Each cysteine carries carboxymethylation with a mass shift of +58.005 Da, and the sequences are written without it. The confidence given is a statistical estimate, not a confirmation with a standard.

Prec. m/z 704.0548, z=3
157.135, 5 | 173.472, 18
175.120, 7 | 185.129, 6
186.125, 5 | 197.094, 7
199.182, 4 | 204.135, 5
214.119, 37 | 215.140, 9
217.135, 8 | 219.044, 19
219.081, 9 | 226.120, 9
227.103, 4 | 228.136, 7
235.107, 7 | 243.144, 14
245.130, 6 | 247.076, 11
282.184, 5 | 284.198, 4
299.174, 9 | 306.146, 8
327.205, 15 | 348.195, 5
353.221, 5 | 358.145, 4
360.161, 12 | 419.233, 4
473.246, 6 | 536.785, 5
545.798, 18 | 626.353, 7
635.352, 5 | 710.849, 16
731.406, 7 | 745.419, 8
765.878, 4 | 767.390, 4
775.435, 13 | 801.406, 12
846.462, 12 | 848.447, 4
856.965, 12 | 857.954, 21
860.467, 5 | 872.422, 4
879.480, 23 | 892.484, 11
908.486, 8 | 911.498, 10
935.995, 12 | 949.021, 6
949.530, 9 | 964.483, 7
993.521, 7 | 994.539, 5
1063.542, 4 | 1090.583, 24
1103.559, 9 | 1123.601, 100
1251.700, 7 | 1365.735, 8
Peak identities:
175.12	y1
635.35	y5
879.48	y7
1123.60	y9
1251.70	y10
626.35	y10(2+)
1365.74	y11
775.44	y13(2+)
856.97	y14(2+)
892.48	y15(2+)
949.02	y16(2+)
214.12	b2
327.21	b3
745.42	b7
731.41	y12-NH3(2+)
848.45	y14-NH3(2+)
197.09	b2-NH3
186.13	a2
157.14	int. IA-CO
185.13	int. IA
217.14	int. PF-CO
228.14	int. NI
235.11	int. AY
243.14	int. NK
245.13	int. PF
299.17	int. NIA
306.15	int. AYA
348.20	int. IAY
419.23	int. IAYA
949.53	y16(2+) M+1
Candidate: VNIAYAINKPFPFFEALR - very strong
Modifications: none; Error: +0.7 ppm; Cleavages seen: 10 of 17; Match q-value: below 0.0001; Precursor neutral mass: 2109.143 Da

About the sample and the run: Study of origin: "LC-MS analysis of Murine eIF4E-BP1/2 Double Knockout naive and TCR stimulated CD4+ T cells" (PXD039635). Origin (species): Mus musculus. Experimental condition: material: CD4+ T cells. Protease for the digest: trypsin. Data acquired on Orbitrap Fusion.